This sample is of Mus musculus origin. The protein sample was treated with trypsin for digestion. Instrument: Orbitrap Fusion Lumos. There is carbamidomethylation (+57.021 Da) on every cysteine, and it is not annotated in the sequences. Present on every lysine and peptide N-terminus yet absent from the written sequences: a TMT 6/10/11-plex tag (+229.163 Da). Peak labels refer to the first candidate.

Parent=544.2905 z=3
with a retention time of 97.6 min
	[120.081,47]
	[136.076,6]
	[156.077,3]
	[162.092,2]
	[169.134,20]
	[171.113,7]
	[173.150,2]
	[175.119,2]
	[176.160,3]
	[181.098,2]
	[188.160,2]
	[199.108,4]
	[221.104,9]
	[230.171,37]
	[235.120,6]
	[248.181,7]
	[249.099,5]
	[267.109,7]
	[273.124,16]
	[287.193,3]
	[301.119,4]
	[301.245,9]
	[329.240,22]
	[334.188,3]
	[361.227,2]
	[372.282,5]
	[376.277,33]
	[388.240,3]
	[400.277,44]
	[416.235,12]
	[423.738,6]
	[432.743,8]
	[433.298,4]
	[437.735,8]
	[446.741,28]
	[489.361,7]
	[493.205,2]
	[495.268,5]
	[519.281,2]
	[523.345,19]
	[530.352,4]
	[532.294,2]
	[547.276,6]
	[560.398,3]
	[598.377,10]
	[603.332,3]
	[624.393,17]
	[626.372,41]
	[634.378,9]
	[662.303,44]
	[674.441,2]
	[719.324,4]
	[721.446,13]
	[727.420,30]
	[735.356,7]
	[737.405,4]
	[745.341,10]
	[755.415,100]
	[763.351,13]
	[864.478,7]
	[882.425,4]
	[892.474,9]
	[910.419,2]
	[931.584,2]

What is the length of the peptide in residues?
Residue count: 10.

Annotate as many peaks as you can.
{"y(1)": 376.277, "y(2)": 523.345, "y(3)": 624.393, "y(4)": 721.446, "y(4)++": 361.227, "b(1)": 287.193, "b(2)": 416.235, "b(3)": 547.276, "b(4)": 662.303, "b(5)": 763.351, "b(6)": 910.419, "b(5)-H2O": 745.341, "a(2)": 388.240, "a(3)": 519.281, "a(5)": 735.356, "a(6)": 882.425, "immonium F": 120.081, "tag ion": 230.171}

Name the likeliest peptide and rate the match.
GEMDTFPTFK (secure, 99%)

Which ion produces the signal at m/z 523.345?
For m/z 523.345, the assignment is y(2): the last 2 residues (FK), charge 1+.